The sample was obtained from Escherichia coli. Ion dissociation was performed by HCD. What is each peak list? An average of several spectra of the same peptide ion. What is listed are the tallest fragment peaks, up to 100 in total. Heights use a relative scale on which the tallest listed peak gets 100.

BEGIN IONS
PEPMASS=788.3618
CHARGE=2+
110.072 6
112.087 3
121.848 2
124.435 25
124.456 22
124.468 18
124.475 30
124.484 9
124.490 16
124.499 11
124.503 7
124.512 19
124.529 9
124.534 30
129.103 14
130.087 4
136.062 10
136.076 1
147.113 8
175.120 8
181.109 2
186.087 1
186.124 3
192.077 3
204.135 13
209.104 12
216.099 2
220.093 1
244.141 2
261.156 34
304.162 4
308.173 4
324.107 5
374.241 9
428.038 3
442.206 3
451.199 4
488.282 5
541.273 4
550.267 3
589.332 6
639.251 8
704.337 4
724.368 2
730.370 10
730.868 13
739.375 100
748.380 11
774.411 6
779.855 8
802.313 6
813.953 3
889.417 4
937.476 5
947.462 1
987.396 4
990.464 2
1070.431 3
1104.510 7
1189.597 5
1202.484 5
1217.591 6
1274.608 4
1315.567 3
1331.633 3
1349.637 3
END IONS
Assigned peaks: 147.113 [y_1 +K]; 204.135 [y_2 +G]; 261.156 [y_3 +G]; 374.241 [y_4 +I]; 488.282 [y_5 +N]; 589.332 [y_6 +T]; 774.411 [y_8 +GQ]; 937.476 [y_9 +Y]; 244.141 [b_2 +RS]; 639.251 [b_5 +S(ph)EV]; 802.313 [b_6 +Y]; 987.396 [b_8 +GQ]; 1202.484 [b_10 +TN]; 1315.567 [b_11 +I]; 129.103 [y_1-H2O]; 130.087 [y_1-NH3]; 186.124 [y_2-H2O]; 442.206 [b_4-H3PO4]; 541.273 [b_5-H3PO4]; 704.337 [b_6-H3PO4]; 889.417 [b_8-H3PO4]; 990.464 [b_9-H3PO4]; 1070.431 [b_9-H2O]; 1104.510 [b_10-H3PO4]; 1217.591 [b_11-H3PO4]; 1274.608 [b_12-H3PO4]; 1331.633 [b_13-H3PO4]; 739.375 [parent-H3PO4^2]; 779.855 [parent-NH3^2]; 186.087 [int GQ]; 216.099 [int TN]; 112.087 [immonium R-NH3]; 136.076 [immonium Y]
Putative peptide: RSS(ph)EVYGQTNIGGK - 70%; or RS(ph)SEVYGQTNIGGK - 30%
From protein: Glycerol kinase (glpK, P0A6F3)
Species: Escherichia coli